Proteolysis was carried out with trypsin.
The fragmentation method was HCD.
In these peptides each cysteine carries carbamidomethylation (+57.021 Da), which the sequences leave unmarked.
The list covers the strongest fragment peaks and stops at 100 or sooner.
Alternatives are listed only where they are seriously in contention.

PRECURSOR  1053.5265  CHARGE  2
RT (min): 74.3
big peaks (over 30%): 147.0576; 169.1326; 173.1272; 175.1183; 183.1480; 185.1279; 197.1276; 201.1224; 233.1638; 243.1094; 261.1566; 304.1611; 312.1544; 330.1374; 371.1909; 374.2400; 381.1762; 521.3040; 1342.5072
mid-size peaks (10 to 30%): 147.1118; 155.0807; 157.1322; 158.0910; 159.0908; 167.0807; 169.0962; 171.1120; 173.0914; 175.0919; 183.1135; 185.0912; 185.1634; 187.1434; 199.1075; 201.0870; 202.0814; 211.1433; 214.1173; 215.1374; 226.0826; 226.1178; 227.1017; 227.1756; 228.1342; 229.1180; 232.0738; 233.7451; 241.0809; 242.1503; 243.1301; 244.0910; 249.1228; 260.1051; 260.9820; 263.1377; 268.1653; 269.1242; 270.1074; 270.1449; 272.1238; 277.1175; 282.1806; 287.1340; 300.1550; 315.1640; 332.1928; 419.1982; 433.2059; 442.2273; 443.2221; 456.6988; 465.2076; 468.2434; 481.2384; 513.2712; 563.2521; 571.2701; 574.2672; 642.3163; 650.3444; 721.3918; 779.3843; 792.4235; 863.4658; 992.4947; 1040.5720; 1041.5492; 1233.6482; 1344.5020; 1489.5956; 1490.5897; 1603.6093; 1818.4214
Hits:
#1 LSNQMGLEAAVEAAAEFLNK | 0.99
Mods: none
Chemical formula: C91H148N24O31S
Matched intensity: 26%
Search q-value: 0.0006
Measured neutral mass: 2105.038 Da
Residues the ladder does not order: L1-S2, G6-E8, A9-V11
What each peak is: 147.1118 -> y1, 261.1566 -> y2, 374.2400 -> y3, 521.3040 -> y4, 650.3444 -> y5, 721.3918 -> y6, 792.4235 -> y7, 863.4658 -> y8, 992.4947 -> y9, 1233.6482 -> y12, 201.1224 -> b2, 315.1640 -> b3, 443.2221 -> b4, 574.2672 -> b5, 183.1135 -> b2-H2O, 173.1272 -> a2, 214.1173 -> AAA internal, 242.1503 -> AAV internal, 272.1238 -> EAA internal, 300.1550 -> GLE internal, 330.1374 -> SNQ internal, 371.1909 -> GLEA internal